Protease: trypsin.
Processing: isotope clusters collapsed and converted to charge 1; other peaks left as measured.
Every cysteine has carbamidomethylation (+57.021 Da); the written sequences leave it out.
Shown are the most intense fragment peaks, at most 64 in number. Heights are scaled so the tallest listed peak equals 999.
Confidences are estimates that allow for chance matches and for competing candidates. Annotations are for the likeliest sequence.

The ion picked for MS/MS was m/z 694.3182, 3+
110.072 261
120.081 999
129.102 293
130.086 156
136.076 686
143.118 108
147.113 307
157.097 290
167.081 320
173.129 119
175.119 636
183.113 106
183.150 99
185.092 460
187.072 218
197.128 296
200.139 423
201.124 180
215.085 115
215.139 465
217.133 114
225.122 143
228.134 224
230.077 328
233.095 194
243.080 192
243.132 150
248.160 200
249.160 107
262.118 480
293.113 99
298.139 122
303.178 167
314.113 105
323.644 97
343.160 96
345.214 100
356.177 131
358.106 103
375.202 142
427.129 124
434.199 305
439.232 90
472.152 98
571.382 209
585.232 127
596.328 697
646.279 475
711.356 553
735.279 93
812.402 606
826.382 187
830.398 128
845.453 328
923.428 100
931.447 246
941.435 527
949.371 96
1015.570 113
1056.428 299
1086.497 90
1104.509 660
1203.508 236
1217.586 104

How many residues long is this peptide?
The peptide is 17 residues long.

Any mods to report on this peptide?
Yes, deamidation on N12.

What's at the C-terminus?
R, that is, arginine.

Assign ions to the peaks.
175.119: y1 | 303.178: y2 | 596.328: y5 | 711.356: y6 | 356.177: y6++ | 812.402: y7 | 1104.509: y9 | 1217.586: y10 | 923.428: y8-H2O | 1086.497: y9-H2O | 243.080: b2-H2O | 358.106: b3-H2O | 472.152: b4-H2O | 585.232: b5-H2O | 233.095: a2 | 200.139: internal NI-CO | 228.134: internal NI | 230.077: internal DN | 262.118: internal FN | 293.113: internal YE | 343.160: internal DNI | 375.202: internal NIF | 110.072: imm(H) | 120.081: imm(F) | 136.076: imm(Y)

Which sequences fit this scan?
EMDNIFNIYETN[Deamidated]GHVQR
Estimated probability: 0.99
Other candidates: none found

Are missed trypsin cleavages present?
None present.

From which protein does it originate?
m7GpppX diphosphatase (LOC118276786, A0A9R0DFH5, Spodoptera frugiperda), residues 311 to 327 (shared; other genes: 1).

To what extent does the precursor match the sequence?
Computed m/z 694.3179, giving +0.4 ppm error.